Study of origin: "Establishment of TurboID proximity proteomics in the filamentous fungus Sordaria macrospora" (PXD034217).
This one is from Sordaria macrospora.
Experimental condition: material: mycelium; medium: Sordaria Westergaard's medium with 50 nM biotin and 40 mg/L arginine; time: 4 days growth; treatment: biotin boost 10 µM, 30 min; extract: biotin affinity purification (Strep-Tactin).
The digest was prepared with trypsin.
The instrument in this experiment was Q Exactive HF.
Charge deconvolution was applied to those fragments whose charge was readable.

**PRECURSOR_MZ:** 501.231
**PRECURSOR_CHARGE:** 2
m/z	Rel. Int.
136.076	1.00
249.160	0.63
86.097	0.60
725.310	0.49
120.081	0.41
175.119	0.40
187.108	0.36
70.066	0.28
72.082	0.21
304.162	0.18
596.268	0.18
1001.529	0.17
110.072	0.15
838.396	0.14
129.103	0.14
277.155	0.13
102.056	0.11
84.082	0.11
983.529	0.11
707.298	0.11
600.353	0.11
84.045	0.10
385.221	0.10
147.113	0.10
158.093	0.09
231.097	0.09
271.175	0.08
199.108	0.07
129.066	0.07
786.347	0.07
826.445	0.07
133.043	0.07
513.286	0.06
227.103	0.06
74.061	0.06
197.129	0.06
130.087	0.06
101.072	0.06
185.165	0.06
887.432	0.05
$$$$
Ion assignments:
- 136.076: Y immonium
- 249.160: a2
- 86.097: L/I immonium
- 725.310: y5
- 175.119: y1
- 304.162: y2
- 596.268: y4
- 838.396: y6
- 277.155: b2
- 102.056: E immonium
- 707.298: y5-H2O
- 84.045: E-H2O immonium
- 158.093: y1-NH3
What it could be: {"YLEYEER": "very high"}
Chemical formula: C45H64N10O16
Theoretical neutral mass: 1000.4502 Da
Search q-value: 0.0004
Observed mass: 1000.447 Da